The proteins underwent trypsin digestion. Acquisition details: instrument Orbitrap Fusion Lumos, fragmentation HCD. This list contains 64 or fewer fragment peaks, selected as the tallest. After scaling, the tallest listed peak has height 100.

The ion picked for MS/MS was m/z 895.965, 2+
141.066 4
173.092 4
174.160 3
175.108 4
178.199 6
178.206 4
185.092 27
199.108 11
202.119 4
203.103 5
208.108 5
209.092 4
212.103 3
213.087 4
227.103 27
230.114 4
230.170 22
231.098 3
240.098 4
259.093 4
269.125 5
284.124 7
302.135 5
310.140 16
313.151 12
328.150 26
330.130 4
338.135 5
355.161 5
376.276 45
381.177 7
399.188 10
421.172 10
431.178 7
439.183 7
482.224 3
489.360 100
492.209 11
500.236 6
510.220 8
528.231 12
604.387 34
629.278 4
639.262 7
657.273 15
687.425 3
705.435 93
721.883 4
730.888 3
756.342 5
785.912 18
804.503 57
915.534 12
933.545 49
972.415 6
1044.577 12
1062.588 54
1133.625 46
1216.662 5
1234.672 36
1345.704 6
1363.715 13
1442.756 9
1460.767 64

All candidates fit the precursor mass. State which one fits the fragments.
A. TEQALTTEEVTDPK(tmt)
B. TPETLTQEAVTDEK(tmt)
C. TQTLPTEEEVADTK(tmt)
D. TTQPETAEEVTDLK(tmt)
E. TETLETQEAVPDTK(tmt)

The answer is TTQPETAEEVTDLK(tmt), option D.

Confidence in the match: near certain, 99%
Fragment annotation: 489.360 -> y2, 705.435 -> y4, 1460.767 -> y11, 804.503 -> y5, 1062.588 -> y7, 933.545 -> y6, 1133.625 -> y8, 376.276 -> y1, 1234.672 -> y9, 604.387 -> y3, 185.092 -> b2-H2O, 227.103 -> PE internal, 328.150 -> PET internal, 230.170 -> whole tag, 785.912 -> y12-H2O^2+, 310.140 -> PET-H2O internal, 657.273 -> PETAEE internal, 1363.715 -> y10, 1044.577 -> y7-H2O, 528.231 -> PETAE internal, 313.151 -> b3-H2O, 915.534 -> y6-H2O, 199.108 -> PE-CO internal, 399.188 -> PETA internal, 1442.756 -> y11-H2O, 431.178 -> ETAE internal, 284.124 -> ETA-H2O internal, 1345.704 -> y10-H2O, 1216.662 -> y9-H2O, 302.135 -> ETA internal, 355.161 -> QPE internal, 203.103 -> b2, 259.093 -> EE internal, 173.092 -> TA internal, 721.883 -> y11-H2O^2+, 209.092 -> PE-H2O internal, 202.119 -> TQ-CO internal, 175.108 -> a2, 230.114 -> TQ internal, 213.087 -> ET-H2O internal, 330.130 -> AEE internal, 687.425 -> y4-H2O, 231.098 -> ET internal, 212.103 -> TQ-H2O internal, 730.888 -> y11^2+